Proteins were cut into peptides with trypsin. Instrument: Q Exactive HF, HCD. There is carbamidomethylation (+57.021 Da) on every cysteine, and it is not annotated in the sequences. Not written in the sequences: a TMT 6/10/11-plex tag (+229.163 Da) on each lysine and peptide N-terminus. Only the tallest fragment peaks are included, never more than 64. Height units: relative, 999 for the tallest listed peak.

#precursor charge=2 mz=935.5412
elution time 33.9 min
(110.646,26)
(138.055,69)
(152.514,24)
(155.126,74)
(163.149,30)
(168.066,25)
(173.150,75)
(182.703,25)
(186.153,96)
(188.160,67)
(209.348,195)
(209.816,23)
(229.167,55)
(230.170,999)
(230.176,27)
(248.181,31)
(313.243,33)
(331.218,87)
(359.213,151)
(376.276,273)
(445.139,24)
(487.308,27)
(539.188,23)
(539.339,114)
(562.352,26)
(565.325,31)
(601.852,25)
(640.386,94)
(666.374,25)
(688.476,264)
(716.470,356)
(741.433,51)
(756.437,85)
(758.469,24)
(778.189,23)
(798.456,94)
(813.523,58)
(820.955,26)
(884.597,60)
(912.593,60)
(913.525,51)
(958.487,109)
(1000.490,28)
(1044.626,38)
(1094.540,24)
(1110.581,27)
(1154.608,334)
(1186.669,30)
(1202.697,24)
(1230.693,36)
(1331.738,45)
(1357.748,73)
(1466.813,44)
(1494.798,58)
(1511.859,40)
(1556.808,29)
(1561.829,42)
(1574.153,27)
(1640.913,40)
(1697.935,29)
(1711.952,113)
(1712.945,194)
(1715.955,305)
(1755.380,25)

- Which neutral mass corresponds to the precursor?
  1869.068 Da, obtained as 2 × (m/z − 1.00728).

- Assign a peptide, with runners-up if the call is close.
  #1 EKPVCGTTYK (confidence 99%)

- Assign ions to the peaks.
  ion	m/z
intact tag	230.170
a1	331.218
b1	359.213
y1	376.276
y2	539.339
b6(2+)	565.325
y3	640.386
b8(2+)	666.374
a2	688.476
b2	716.470
y4	741.433
y9(2+)	756.437
y5	798.456
b3	813.523
a4	884.597
b4	912.593
y6	958.487
y8	1154.608
a7	1202.697
b7	1230.693
b8	1331.738
a9	1466.813
b9	1494.798
y9	1511.859

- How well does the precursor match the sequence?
  +2.1 ppm, based on a calculated m/z of 935.5392.